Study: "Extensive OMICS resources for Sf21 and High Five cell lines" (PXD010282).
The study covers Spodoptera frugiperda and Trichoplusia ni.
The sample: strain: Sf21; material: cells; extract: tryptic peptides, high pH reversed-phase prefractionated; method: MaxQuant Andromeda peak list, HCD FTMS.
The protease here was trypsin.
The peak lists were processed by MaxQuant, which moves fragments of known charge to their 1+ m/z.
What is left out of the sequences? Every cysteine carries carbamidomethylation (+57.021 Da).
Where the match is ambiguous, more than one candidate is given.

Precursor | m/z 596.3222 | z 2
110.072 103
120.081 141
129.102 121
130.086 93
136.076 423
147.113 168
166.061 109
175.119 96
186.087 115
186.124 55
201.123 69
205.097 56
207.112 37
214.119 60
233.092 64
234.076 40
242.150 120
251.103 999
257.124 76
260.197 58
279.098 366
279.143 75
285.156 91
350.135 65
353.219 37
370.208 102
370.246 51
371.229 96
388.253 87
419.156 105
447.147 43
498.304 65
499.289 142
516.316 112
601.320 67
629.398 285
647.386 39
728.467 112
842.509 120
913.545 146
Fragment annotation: 147.113 is y1 +K, 260.197 is y2 +L, 388.253 is y3 +Q, 516.316 is y4 +Q, 629.398 is y5 +I, 728.467 is y6 +V, 842.509 is y7 +N, 913.545 is y8 +A, 279.098 is b2 +N(deam)Y, 350.135 is b3 +A, 129.102 is y1-H2O, 130.086 is y1-NH3, 370.246 is y3-H2O, 371.229 is y3-NH3, 498.304 is y4-H2O, 499.289 is y4-NH3, 447.147 is b4-NH3, 251.103 is a2, 186.087 is internal-AN, 186.124 is internal-NV-CO, 214.119 is internal-NV, 242.150 is internal-IQ, 257.124 is internal-QQ, 285.156 is internal-ANV, 370.208 is internal-IQQ, 136.076 is imm Y
Candidate: N(deam)YANVIQQLK (secure)
Theoretical neutral mass: 1190.6295 Da | Share of listed intensity explained: 80% | Cleavages seen: 8 of 9 | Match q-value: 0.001 | Precursor neutral mass: 1190.630 Da | Residues the ladder does not order: N1-Y2